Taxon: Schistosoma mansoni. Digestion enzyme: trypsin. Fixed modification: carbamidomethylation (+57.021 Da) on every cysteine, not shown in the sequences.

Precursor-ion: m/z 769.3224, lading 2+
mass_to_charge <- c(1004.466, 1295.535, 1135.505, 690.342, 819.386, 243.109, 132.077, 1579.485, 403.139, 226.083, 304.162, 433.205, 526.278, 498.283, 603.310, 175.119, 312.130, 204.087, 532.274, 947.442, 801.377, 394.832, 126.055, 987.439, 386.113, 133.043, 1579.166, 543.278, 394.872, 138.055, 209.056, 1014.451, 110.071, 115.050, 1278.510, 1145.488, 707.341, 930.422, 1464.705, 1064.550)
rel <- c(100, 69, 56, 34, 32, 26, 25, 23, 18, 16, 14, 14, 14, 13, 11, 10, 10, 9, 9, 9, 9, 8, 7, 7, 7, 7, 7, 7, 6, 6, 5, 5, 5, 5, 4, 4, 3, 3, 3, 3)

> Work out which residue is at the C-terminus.
R (arginine).

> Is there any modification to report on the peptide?
Negative.

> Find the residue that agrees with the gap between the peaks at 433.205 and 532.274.
Peak-to-peak difference 99.069; matches valine (V), residue mass 99.068.

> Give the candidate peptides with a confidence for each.
NQCMGQESAVEER (0.99)

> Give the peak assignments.
133.043 (C(cam) immonium), 175.119 (y1), 226.083 (b2-NH3), 243.109 (b2), 304.162 (y2), 386.113 (b3-NH3), 403.139 (b3), 433.205 (y3), 532.274 (y4), 603.310 (y5), 690.342 (y6), 801.377 (y7-H2O), 819.386 (y7), 930.422 (y8-NH3), 947.442 (y8), 987.439 (y9-NH3), 1004.466 (y9), 1135.505 (y10), 1278.510 (y11-NH3), 1295.535 (y11)